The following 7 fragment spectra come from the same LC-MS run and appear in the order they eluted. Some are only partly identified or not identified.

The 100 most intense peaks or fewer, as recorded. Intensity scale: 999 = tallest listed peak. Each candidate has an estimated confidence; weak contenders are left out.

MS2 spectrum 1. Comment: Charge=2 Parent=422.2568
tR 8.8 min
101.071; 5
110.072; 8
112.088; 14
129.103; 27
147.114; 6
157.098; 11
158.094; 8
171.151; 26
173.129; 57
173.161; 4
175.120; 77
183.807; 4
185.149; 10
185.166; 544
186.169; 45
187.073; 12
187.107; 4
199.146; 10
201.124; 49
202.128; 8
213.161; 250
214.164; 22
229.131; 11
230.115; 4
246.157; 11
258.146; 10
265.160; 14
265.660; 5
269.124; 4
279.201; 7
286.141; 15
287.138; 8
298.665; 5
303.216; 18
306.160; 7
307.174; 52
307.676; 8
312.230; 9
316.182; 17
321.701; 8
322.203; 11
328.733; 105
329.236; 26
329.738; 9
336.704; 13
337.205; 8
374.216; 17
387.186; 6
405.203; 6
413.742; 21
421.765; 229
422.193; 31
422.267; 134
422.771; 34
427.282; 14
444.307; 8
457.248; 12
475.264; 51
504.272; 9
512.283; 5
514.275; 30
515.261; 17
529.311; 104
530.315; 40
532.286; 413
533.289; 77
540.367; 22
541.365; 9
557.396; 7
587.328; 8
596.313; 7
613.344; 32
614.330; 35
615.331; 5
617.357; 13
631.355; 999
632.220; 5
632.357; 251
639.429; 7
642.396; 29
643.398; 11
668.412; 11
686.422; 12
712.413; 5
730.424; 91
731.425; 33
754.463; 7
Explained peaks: 175.120 is y1, 246.157 is y2, 374.216 is y3, 475.264 is y4, 532.286 is y5, 631.355 is y6, 316.182 is y6²⁺, 730.424 is y7, 213.161 is b2, 312.230 is b3, 158.094 is y1-NH3, 229.131 is y2-NH3, 514.275 is y5-H2O, 515.261 is y5-NH3, 613.344 is y6-H2O, 614.330 is y6-NH3, 307.174 is y6-H2O²⁺, 712.413 is y7-H2O, 185.166 is a2, 413.742 is precursor-NH3²⁺, 129.103 is internal VG-CO, 157.098 is internal VG, 171.151 is internal VV-CO, 199.146 is internal VV, 230.115 is internal TQ, 258.146 is internal VGT, 269.124 is internal GTQ-H2O, 287.138 is internal GTQ, 101.071 is immonium Q, 112.088 is immonium R-NH3, 186.169 is a2 13C, 214.164 is b2 13C, 307.676 is y6-H2O²⁺ 13C, 533.289 is y5 13C, 615.331 is y6-NH3 13C, 632.357 is y6 13C, 731.425 is y7 13C
Leading candidate: LVVGTQAR
How sure: near certain
Lower-ranked matches: -
Formula: C36H66N12O11; Calculated monoisotopic mass: 842.4974 Da; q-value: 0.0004; Organism: Acididesulfobacillus acetoxydans; Order taken from the database: none

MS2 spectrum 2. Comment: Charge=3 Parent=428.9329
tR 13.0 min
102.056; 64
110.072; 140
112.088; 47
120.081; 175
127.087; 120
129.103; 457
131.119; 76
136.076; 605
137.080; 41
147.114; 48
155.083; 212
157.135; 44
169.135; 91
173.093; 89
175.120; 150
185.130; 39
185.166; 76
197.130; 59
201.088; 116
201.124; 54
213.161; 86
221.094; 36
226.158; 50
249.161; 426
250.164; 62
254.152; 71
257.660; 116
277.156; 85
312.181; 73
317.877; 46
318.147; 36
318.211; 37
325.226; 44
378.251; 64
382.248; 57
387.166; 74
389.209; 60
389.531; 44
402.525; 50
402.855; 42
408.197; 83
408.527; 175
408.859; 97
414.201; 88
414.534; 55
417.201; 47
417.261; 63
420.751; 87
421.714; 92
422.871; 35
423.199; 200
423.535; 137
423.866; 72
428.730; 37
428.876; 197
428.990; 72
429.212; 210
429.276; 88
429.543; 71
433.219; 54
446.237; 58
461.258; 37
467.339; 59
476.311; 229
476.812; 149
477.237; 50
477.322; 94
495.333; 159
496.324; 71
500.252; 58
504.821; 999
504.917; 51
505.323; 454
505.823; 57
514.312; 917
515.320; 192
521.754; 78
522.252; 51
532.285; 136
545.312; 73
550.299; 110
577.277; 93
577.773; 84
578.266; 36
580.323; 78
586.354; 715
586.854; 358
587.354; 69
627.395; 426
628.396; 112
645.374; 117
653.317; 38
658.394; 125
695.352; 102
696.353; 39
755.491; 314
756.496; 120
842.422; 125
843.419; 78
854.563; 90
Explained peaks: 175.120 is y1, 417.261 is y4, 514.312 is y5, 257.660 is y5²⁺, 627.395 is y6, 755.491 is y7, 378.251 is y7²⁺, 854.563 is y8, 476.311 is y9²⁺, 317.877 is y9³⁺, 504.821 is y10²⁺, 586.354 is y11²⁺, 277.156 is b2, 658.394 is b6, 249.161 is a2, 127.087 is internal GP-CO, 155.083 is internal GP, 169.135 is internal PV-CO, 197.130 is internal PV, 221.094 is internal YG, 254.152 is internal GPV, 318.147 is internal YGP, 325.226 is internal PVK, 382.248 is internal GPVK, 112.088 is immonium R-NH3, 136.076 is immonium Y, 137.080 is immonium Y 13C, 250.164 is a2 13C, 318.211 is y9³⁺ 13C, 476.812 is y9²⁺ 13C, 505.323 is y10²⁺ 13C, 505.823 is y10²⁺ 13C2, 515.320 is y5 13C, 586.854 is y11²⁺ 13C, 587.354 is y11²⁺ 13C2, 628.396 is y6 13C, 756.496 is y7 13C
Leading candidate: IYGPVKLPGKGR
How sure: near certain
Lower-ranked matches: -
Formula: C60H101N17O14; Calculated monoisotopic mass: 1283.7714 Da; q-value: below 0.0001; Organism: Acididesulfobacillus acetoxydans; Order taken from the database: G9-G11

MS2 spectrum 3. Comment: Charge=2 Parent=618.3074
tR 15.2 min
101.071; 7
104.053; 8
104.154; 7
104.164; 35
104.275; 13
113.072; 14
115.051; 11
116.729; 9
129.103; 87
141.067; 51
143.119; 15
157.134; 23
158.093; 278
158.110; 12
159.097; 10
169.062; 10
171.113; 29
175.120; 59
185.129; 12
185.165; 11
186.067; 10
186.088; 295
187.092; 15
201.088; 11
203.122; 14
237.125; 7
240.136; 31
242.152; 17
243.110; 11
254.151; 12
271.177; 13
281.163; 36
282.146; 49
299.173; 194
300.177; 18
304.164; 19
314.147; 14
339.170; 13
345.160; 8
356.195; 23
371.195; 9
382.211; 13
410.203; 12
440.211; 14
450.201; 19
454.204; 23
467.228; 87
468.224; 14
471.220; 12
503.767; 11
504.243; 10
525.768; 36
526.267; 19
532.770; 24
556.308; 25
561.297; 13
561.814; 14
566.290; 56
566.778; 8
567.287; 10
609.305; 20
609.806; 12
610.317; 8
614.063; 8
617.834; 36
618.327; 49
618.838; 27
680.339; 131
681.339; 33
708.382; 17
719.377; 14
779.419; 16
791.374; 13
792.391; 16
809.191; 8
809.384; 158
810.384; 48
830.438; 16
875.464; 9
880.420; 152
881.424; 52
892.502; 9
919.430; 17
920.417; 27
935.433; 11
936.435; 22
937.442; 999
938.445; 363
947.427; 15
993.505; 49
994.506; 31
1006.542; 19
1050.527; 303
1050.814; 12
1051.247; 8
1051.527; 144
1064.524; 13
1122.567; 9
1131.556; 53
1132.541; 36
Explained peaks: 175.120 is y1, 304.164 is y2, 467.228 is y3, 680.339 is y5, 809.384 is y6, 880.420 is y7, 937.442 is y8, 1050.527 is y9, 525.768 is y9²⁺, 186.088 is b2, 299.173 is b3, 356.195 is b4, 450.201 is y3-NH3, 791.374 is y6-H2O, 919.430 is y8-H2O, 920.417 is y8-NH3, 169.062 is b2-NH3, 281.163 is b3-H2O, 282.146 is b3-NH3, 339.170 is b4-NH3, 410.203 is b5-NH3, 158.093 is a2, 271.177 is a3, 609.305 is precursor-H2O²⁺, 143.119 is internal LG-CO, 157.134 is internal AL-CO, 171.113 is internal LG, 185.129 is internal AL, 201.088 is internal AE, 242.152 is internal ALG, 371.195 is internal LGAE, 159.097 is a2 13C, 187.092 is b2 13C, 300.177 is b3 13C, 526.267 is y9²⁺ 13C, 609.806 is precursor-H2O²⁺ 13C, 681.339 is y5 13C, 810.384 is y6 13C, 881.424 is y7 13C, 938.445 is y8 13C, 1051.527 is y9 13C
Leading candidate: NALGAENVYER
How sure: near certain
Lower-ranked matches: -
Formula: C52H82N16O19; Calculated monoisotopic mass: 1234.5942 Da; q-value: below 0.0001; Organism: Acididesulfobacillus acetoxydans; Order taken from the database: N1-A2, N7-V8

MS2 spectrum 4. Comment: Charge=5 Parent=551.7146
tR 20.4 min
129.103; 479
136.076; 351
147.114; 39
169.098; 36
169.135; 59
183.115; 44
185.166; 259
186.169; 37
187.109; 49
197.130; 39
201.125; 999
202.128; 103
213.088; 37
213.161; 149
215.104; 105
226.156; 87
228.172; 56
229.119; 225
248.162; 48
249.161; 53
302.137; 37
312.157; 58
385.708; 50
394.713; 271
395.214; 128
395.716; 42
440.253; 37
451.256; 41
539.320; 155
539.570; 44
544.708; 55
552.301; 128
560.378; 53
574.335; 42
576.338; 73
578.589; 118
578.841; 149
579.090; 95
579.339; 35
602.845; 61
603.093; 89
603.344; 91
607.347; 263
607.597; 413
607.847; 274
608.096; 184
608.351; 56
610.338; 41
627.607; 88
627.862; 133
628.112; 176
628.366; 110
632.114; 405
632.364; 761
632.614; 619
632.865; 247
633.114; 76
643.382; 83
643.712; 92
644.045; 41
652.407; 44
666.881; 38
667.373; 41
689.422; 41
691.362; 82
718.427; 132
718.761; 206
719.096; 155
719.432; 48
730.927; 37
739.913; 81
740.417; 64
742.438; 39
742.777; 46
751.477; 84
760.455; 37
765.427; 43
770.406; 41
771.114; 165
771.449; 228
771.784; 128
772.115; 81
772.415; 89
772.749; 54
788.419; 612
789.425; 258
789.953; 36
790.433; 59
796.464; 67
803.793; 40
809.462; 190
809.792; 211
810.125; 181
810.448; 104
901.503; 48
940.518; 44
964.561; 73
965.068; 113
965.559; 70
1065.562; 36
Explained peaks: 147.114 is y1, 576.338 is y5, 691.362 is y6, 788.419 is y7, 394.713 is y7²⁺, 901.503 is y8, 451.256 is y8²⁺, 772.415 is y21³⁺, 213.161 is b2, 751.477 is b7, 129.103 is y1-H2O, 770.406 is y7-H2O, 385.708 is y7-H2O²⁺, 185.166 is a2, 312.157 is internal PVD, 440.253 is internal KPVD, 136.076 is immonium Y, 186.169 is a2 13C, 395.214 is y7²⁺ 13C, 395.716 is y7²⁺ 13C2, 772.749 is y21³⁺ 13C, 789.425 is y7 13C, 790.433 is y7 13C2
Leading candidate: VLVKPVDPVEKTQSGIYLPDTAKEK
How sure: very likely
Lower-ranked matches: -
Formula: C125H208N30O39; Calculated monoisotopic mass: 2753.5215 Da; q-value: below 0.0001; Organism: Acididesulfobacillus acetoxydans; Order taken from the database: V1-L2, V3-K4, P5-D7, P8-Y17, T21-E24

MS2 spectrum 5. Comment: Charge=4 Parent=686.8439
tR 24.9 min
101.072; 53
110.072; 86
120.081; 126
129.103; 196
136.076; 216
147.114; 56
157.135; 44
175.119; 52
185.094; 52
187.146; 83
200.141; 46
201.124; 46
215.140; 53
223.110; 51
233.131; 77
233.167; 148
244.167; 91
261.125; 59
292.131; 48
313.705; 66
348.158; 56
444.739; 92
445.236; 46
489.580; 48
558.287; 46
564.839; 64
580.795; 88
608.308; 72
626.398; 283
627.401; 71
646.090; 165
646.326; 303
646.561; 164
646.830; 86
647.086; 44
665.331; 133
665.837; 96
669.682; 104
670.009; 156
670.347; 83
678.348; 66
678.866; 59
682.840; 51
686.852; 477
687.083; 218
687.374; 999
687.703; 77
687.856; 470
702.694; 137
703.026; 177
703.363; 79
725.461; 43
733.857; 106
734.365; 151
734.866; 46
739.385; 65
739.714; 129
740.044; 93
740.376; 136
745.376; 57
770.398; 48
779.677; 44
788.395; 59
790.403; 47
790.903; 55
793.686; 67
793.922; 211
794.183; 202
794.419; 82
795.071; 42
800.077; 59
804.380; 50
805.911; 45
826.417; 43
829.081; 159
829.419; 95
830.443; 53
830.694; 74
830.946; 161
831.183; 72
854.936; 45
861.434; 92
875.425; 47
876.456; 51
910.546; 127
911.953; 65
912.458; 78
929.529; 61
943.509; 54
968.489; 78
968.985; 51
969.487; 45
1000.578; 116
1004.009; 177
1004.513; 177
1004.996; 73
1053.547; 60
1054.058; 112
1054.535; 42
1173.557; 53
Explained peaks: 175.119 is y1, 444.739 is y8²⁺, 608.308 is y11²⁺, 665.331 is y12²⁺, 733.857 is y13²⁺, 489.580 is y13³⁺, 790.403 is y14²⁺, 911.953 is y16²⁺, 968.489 is y17²⁺, 1004.009 is y18²⁺, 669.682 is y18³⁺, 1053.547 is y19²⁺, 702.694 is y19³⁺, 745.376 is y20³⁺, 261.125 is b2, 348.158 is b3, 233.131 is a2, 646.326 is internal PSYQVA, 101.072 is immonium Q, 110.072 is immonium H, 136.076 is immonium Y, 445.236 is y8²⁺ 13C, 665.837 is y12²⁺ 13C, 703.026 is y19³⁺ 13C, 703.363 is y19³⁺ 13C2, 790.903 is y14²⁺ 13C, 912.458 is y16²⁺ 13C, 968.985 is y17²⁺ 13C, 969.487 is y17²⁺ 13C2, 1004.513 is y18²⁺ 13C
Leading candidate: YPSYQVALDQLHNTPENRVTEGGR
How sure: near certain
Lower-ranked matches: -
Formula: C118H182N36O40; Calculated monoisotopic mass: 2743.3314 Da; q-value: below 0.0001; Organism: Acididesulfobacillus acetoxydans; Order taken from the database: Y1-P2, D9-Q10, T14-E16, N17-G23

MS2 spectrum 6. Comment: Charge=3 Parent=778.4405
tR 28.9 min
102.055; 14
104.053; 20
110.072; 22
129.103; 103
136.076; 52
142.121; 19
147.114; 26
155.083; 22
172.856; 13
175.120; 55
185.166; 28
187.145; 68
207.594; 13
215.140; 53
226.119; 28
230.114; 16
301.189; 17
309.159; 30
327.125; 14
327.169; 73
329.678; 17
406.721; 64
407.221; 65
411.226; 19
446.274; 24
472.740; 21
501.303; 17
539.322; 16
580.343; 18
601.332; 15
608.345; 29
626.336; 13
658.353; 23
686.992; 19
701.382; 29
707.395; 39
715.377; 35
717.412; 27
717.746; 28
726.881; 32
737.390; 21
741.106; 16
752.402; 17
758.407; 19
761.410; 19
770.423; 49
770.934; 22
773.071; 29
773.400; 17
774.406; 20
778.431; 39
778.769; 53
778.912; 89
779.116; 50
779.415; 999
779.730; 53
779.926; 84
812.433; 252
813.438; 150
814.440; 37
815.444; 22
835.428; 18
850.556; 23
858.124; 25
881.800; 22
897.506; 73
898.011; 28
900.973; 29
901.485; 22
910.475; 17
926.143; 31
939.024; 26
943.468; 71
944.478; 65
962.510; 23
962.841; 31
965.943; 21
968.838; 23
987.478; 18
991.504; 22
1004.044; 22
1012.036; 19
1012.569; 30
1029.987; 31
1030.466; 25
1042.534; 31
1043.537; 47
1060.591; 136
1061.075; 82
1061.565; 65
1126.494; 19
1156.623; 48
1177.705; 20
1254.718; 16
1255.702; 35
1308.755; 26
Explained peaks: 175.120 is y1, 446.274 is y4, 658.353 is y6, 329.678 is y6²⁺, 715.377 is y7, 812.433 is y8, 406.721 is y8²⁺, 943.468 is y9, 1042.534 is y10, 215.140 is b2, 939.024 is y18-NH3²⁺, 187.145 is a2, 226.119 is internal PGA, 230.114 is internal GAT, 327.169 is internal TPGA, 411.226 is internal PLAE, 539.322 is internal PLAEK, 102.055 is immonium E, 104.053 is immonium M, 407.221 is y8²⁺ 13C, 813.438 is y8 13C, 814.440 is y8 13C2, 815.444 is y8 13C3, 944.478 is y9 13C
Leading candidate: ITPGATPLAEKVLVMPGPDTAVR
How sure: very likely
Lower-ranked matches: -
Formula: C104H177N27O31S; Calculated monoisotopic mass: 2332.2825 Da; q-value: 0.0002; Organism: Acididesulfobacillus acetoxydans; Order taken from the database: I1-T2, P3-L13, P18-D19, T20-V22

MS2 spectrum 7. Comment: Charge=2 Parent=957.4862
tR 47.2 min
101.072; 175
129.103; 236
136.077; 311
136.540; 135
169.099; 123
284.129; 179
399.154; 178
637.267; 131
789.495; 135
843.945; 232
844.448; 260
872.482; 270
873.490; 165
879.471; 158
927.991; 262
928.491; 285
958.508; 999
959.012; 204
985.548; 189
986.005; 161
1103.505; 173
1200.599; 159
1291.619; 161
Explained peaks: 985.548 is y9, 1200.599 is b13
Leading candidate: KAEGESGVNGALSPEDVVR
How sure: toss-up
Lower-ranked matches: -

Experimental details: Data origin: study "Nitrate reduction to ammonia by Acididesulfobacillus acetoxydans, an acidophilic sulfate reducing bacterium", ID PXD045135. The sample was prepared from Acididesulfobacillus acetoxydans. Recorded for this sample: strain: DSM 29876; material: cells; medium: anoxic basal medium with glycerol and yeast extract; time: mid-exponential phase; treatment: nitrate as electron acceptor (20 mM nitrate). The peptides come from proteins digested with trypsin. Fragmentation by HCD; spectra measured on Orbitrap Exploris 480.